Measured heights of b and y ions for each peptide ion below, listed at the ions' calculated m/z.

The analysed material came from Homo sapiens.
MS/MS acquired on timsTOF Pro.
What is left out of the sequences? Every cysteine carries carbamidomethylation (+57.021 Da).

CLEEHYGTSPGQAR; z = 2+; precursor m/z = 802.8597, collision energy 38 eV
403.165	61	b3
528.289	16	y5
532.207	100	b4
615.321	97	y6
669.266	88	b5
716.369	42	y7
773.390	72	y8
832.329	83	b6
936.453	41	y9
1073.512	39	y10
1077.431	52	b9

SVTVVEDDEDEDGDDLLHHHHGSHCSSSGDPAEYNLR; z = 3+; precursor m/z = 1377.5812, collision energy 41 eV
288.155	70	b3
402.246	27	y3
845.389	23	b8
862.442	70	y7
1256.070	41	y22 2+
1390.549	88	b13
1399.608	100	y25 2+
1505.576	68	b14
1579.156	38	y28 2+

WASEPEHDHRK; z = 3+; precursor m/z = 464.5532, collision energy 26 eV
303.214	45	y2
346.683	100	y5 2+
411.204	47	y6 2+
440.273	60	y3
459.731	95	y7 2+
474.198	24	b4
524.252	85	y8 2+
555.300	29	y4
567.768	52	y9 2+
571.251	48	b5
603.286	54	y10 2+
623.273	53	b10 2+
692.359	55	y5
821.401	25	y6
918.454	11	y7

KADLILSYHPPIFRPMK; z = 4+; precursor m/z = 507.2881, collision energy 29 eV
315.166	30	b3
339.691	79	y5 2+
375.206	37	y3
428.250	49	b4
444.760	62	y7 2+
493.286	100	y8 2+
531.307	64	y4
541.334	53	b5
561.816	45	y9 2+
618.343	19	b11 2+
643.347	84	y10 2+
654.419	26	b6
678.376	55	y5
741.451	59	b7
743.405	72	y12 2+
791.460	40	y6
799.947	45	y13 2+
856.489	64	y14 2+
888.512	50	y7
914.003	9	y15 2+
985.565	92	y8
1122.624	19	y9

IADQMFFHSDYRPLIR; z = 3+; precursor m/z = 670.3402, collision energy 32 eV
300.155	50	b3
409.256	100	y6 2+
428.214	12	b4
466.769	94	y7 2+
498.340	23	y4
510.285	44	y8 2+
559.254	35	b5
578.815	31	y9 2+
652.349	81	y10 2+
706.323	62	b6
725.883	100	y11 2+
756.340	48	b12 2+
791.403	47	y12 2+
817.504	25	y6
855.433	23	y13 2+
912.946	62	y14 2+
917.951	31	b15 2+
948.465	11	y15 2+
1192.509	23	b10

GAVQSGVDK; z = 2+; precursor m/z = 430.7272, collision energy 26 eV
361.208	16	y3
418.230	44	y4
505.262	100	y5
633.320	75	y6
732.389	42	y7

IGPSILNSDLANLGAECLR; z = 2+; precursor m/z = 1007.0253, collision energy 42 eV
288.203	31	y2
355.198	57	b4
448.234	91	y3
468.282	59	b5
577.276	49	y4
581.366	80	b6
648.313	47	y5
695.409	24	b7
705.335	24	y6
782.441	100	b8
818.419	59	y7
897.468	22	b9
932.462	26	y8
1003.499	28	y9
1010.552	40	b10
1081.589	31	b11
1116.583	11	y10
1195.632	22	b12
1231.610	44	y11
1308.716	29	b13
1318.642	10	y12
1432.685	51	y13

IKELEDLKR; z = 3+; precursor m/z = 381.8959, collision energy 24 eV
266.166	69	y4 2+
303.214	23	y2
330.687	82	y5 2+
371.229	40	b3
387.229	51	y6 2+
416.298	49	y3
451.751	11	y7 2+
515.798	73	y8 2+
531.325	62	y4
660.367	49	y5
773.452	59	y6
902.494	100	y7

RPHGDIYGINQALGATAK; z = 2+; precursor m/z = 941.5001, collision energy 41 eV
254.161	55	b2
319.198	24	y3
391.220	78	b3
447.256	100	y5
560.340	28	y6
563.268	13	b5
631.377	31	y7
676.353	95	b6
839.416	15	b7
873.479	54	y9
986.563	13	y10
1319.732	29	y13

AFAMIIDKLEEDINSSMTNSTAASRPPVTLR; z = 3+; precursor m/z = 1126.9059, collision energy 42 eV
219.113	33	b2
290.150	26	b3
421.190	84	b4
534.274	81	b5
647.359	34	b6
682.425	12	y6
685.381	100	y13 2+
762.385	23	b7
845.921	32	b15 2+
1002.021	66	y19 2+
1003.565	24	b9
1124.055	24	y21 2+
1188.577	48	y22 2+
1245.119	42	y23 2+
1309.166	44	y24 2+
1376.677	12	b12
1423.222	12	y26 2+

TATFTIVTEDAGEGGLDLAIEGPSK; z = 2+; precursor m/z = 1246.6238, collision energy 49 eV
331.198	16	y3
388.219	100	y4
517.262	49	y5
522.256	32	b5
630.346	29	y6
635.340	32	b6
701.383	29	y7
734.408	35	b7
814.467	13	y8
835.456	34	b8
929.494	14	y9
964.499	29	b9
1079.526	25	b10
1099.599	16	y11
1150.563	22	b11
1156.621	27	y12
1207.584	44	b12
1285.663	7	y13
1336.627	17	b13
1342.685	16	y14
1393.648	31	b14

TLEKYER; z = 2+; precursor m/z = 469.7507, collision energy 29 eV
344.182	42	b3
467.225	46	y3
595.320	100	y4
724.362	77	y5
837.446	29	y6